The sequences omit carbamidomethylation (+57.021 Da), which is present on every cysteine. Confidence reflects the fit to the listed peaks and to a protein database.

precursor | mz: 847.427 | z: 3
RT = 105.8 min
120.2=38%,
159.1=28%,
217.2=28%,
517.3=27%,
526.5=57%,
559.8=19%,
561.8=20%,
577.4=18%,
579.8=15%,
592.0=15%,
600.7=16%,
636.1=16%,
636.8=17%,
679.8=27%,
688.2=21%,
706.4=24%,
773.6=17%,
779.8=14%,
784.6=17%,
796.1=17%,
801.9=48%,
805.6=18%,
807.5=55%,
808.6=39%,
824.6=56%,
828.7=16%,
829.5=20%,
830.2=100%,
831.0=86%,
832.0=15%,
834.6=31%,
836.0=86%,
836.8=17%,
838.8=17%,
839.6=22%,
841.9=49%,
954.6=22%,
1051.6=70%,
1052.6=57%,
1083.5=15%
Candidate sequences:
* WALYHEALDTAFAPFTEALFAR - 0.90
Formula: C122H170N28O32
Calculated monoisotopic mass: 2539.2536 Da
Backbone bonds with an ion: 7 of 21
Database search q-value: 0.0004
Interpreted peaks:
mz,ion
1051.6,y9
1052.6,y9 13C
526.5,y9 2+
807.5,y7
120.2,imm F
159.1,imm W
706.4,y6
954.6,y8
561.8,y10 2+
577.4,y5
600.7,b10 2+

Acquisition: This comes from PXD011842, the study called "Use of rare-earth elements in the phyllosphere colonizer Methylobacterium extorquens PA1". In terms of species, the sample is from Methylorubrum extorquens PA1. Recorded for this sample: strain: PA1; material: bacterial cells; setting: in planta (Arabidopsis thaliana phyllosphere). Proteolysis was carried out with trypsin. Acquisition: HCD on Orbitrap Fusion. Fragments were measured at unit resolution, so match them within 0.5 m/z.